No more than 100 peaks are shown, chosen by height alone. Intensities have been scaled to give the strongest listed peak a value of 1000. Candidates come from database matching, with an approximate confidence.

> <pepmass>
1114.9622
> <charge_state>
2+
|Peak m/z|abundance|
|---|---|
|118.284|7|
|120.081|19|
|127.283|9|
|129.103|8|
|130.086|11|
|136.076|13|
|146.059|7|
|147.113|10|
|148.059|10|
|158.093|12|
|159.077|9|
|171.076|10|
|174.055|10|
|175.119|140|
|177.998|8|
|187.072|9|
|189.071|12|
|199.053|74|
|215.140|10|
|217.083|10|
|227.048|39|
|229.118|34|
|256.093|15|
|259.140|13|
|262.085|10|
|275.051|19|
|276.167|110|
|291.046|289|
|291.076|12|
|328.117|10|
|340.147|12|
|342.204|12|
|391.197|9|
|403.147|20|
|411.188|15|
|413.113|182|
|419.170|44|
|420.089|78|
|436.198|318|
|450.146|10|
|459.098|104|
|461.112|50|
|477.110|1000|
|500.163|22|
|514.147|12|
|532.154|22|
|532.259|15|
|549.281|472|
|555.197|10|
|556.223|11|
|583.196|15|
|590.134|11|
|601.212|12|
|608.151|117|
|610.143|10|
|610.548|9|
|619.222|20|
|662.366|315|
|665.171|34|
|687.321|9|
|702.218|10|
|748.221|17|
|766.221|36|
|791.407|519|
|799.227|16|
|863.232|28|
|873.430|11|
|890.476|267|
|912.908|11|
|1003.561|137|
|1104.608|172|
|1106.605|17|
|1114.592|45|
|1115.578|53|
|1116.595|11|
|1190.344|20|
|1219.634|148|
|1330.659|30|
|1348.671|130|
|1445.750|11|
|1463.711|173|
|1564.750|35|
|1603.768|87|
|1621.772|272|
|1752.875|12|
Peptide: C(pyrocam)M(ox)EGMGTDEDTLVEILC(cam)TR
Confidence in the match: high
Runners-up: none
Modified residues: cyclised carbamidomethylation on C1, oxidation on M2 and carbamidomethylation on C17; Calculated mass: 2227.9105 Da; Bond coverage: 17 of 18; Precursor neutral mass: 2227.910 Da; Order not fixed by the main ion series: C1-M2
Fragment assignments:
mz,ion
477.11,b4
791.41,y6
549.28,y4
436.20,y3
662.37,y5
291.05,b2
1621.77,y14
890.48,y7
413.11,b4-CH4SO
1463.71,y12
1104.61,y9
1219.63,y10
175.12,y1
1003.56,y8
1348.67,y11
608.15,b5
276.17,y2
459.10,b4-H2O
1603.77,y14-H2O
420.09,b3
419.17,y3-NH3
227.05,b2-CH4SO
766.22,b7
1564.75,y13
229.12,internal VE
665.17,b6
1330.66,y11-H2O
863.23,b8-H2O
403.15,internal GTDE
532.26,y4-NH3
259.14,y2-NH3
342.20,internal LVE
158.09,y1-NH3
590.13,b5-H2O
262.09,internal C(cam)T
217.08,internal TD
702.22,b7-CH4SO
215.14,internal TL
187.07,internal EG
159.08,internal GT

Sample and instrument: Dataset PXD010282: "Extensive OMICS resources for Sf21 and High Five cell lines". The study's record names Spodoptera frugiperda and Trichoplusia ni. The sample: strain: Sf21; material: cells; extract: tryptic peptides, high pH reversed-phase prefractionated; method: MaxQuant Andromeda peak list, HCD FTMS. The enzyme used for digestion was trypsin. The peak lists were processed by MaxQuant, which moves fragments of known charge to their 1+ m/z.